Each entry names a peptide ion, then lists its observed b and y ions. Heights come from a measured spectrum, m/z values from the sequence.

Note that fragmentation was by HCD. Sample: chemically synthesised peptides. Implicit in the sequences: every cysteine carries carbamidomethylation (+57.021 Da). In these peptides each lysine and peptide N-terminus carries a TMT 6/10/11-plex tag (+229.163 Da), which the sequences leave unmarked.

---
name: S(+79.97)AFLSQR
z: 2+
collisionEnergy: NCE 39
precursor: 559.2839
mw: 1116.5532
msms:
  175.119: 100  # y1
  303.178: 14  # y2
  390.210: 29  # y3
  397.169: 13  # b1
  468.206: 5  # b2
  503.294: 16  # y4
  615.274: 27  # b3
  650.362: 18  # y5
  721.399: 25  # y6
  728.358: 10  # b4

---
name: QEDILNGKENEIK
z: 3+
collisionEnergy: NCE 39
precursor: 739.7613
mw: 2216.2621
msms:
  358.229: 30  # b1
  376.276: 61  # y1
  487.271: 19  # b2
  489.360: 26  # y2
  602.298: 100  # b3
  618.402: 7  # y3
  638.387: 30  # y7^2
  678.898: 16  # b8^2
  695.409: 14  # y8^2
  715.382: 30  # b4
  732.445: 21  # y4
  743.419: 12  # b9^2
  751.951: 12  # y9^2
  800.441: 11  # b10^2
  808.493: 25  # y10^2
  828.466: 16  # b5
  861.488: 16  # y5
  864.962: 21  # b11^2
  866.006: 14  # y11^2
  921.504: 11  # b12^2
  930.528: 12  # y12^2
  942.509: 12  # b6
  999.531: 7  # b7

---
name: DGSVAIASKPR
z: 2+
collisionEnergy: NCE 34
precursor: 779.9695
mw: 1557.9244
msms:
  175.119: 9  # y1
  272.172: 24  # y2
  345.197: 50  # b1
  402.219: 15  # b2
  489.251: 35  # b3
  588.319: 42  # b4
  607.875: 100  # y10^2
  629.430: 9  # y3
  644.387: 34  # b9^2
  659.356: 45  # b5
  692.914: 12  # b10^2
  716.462: 17  # y4
  772.440: 33  # b6
  787.499: 44  # y5
  843.477: 19  # b7
  900.583: 25  # y6
  930.509: 5  # b8
  971.620: 44  # y7
  1070.688: 13  # y8
  1157.720: 12  # y9
  1214.742: 41  # y10
  1287.767: 6  # b9

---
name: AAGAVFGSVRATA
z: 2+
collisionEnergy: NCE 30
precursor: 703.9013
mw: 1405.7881
msms:
  301.207: 100  # b1
  372.244: 50  # b2
  573.335: 50  # b10^2
  599.371: 50  # b5

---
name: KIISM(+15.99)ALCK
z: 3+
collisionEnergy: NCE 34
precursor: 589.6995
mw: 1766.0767
msms:
  268.657: 7  # y2^2
  294.218: 26  # b1^2
  325.199: 5  # y3^2
  350.760: 67  # b2^2
  376.276: 42  # y1
  407.302: 100  # b3^2
  450.818: 53  # b4^2
  524.335: 35  # b5^2
  536.306: 94  # y2
  559.854: 50  # b6^2
  587.428: 12  # b1
  616.396: 23  # b7^2
  649.390: 37  # y3
  696.411: 5  # b8^2
  700.512: 9  # b2
  720.428: 30  # y4
  813.596: 9  # b3
  900.628: 6  # b4
  954.495: 8  # y6
  1067.579: 3  # y7

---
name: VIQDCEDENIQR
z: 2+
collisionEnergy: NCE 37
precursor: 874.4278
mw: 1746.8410
msms:
  175.119: 47  # y1
  303.178: 12  # y2
  329.239: 100  # b1
  416.262: 8  # y3
  442.323: 47  # b2
  530.305: 31  # y4
  570.381: 27  # b3
  659.347: 81  # y5
  685.408: 51  # b4
  774.374: 17  # y6
  845.439: 12  # b5
  903.417: 6  # y7
  974.481: 13  # b6
  1063.447: 54  # y8
  1089.508: 34  # b7
  1178.474: 19  # y9
  1218.551: 13  # b8
  1306.533: 18  # y10
  1332.594: 19  # b9
  1419.617: 37  # y11
  1445.678: 4  # b10

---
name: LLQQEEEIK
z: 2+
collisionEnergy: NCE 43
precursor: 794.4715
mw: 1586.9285
msms:
  343.254: 100  # b1
  376.276: 50  # y1
  456.338: 41  # b2
  489.360: 20  # y2
  584.397: 22  # b3
  618.402: 8  # y3
  712.456: 10  # b4
  747.445: 8  # y4
  841.498: 8  # b5
  876.488: 4  # y5
  970.541: 7  # b6
  1004.546: 3  # y6
  1099.583: 7  # b7
  1132.605: 1  # y7
  1245.689: 2  # y8

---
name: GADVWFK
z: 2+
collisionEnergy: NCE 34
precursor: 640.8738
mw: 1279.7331
msms:
  287.192: 10  # b1
  358.229: 10  # b2
  376.276: 37  # y1
  473.256: 100  # b3
  523.344: 36  # y2
  572.324: 36  # b4
  709.423: 34  # y3
  758.403: 28  # b5
  808.492: 50  # y4
  905.472: 15  # b6
  994.556: 4  # y6

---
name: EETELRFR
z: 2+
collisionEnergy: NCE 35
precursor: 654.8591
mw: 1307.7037
msms:
  175.119: 72  # y1
  322.187: 36  # y2
  359.213: 61  # b1
  411.235: 6  # y6^2
  475.756: 11  # y7^2
  478.288: 5  # y3
  488.255: 53  # b2
  494.269: 51  # b6^2
  567.803: 23  # b7^2
  589.303: 25  # b3
  591.373: 43  # y4
  718.346: 100  # b4
  821.463: 15  # y6
  831.430: 22  # b5
  950.505: 15  # y7
  987.531: 8  # b6

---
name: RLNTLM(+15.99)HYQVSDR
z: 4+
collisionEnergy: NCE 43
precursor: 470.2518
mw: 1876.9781
msms:
  175.119: 100  # y1
  189.093: 1  # y3^2
  193.639: 8  # b1^2
  250.181: 2  # b2^2
  290.146: 7  # y2
  307.203: 2  # b3^2
  357.727: 30  # b4^2
  371.213: 2  # b7^3
  377.178: 34  # y3
  386.271: 2  # b1
  414.269: 52  # b5^2
  452.717: 3  # y7^2
  476.246: 45  # y4
  487.786: 27  # b6^2
  556.316: 6  # b7^2
  604.305: 32  # y5
  714.446: 6  # b4
  767.368: 17  # y6
  827.530: 10  # b5
  974.565: 4  # b6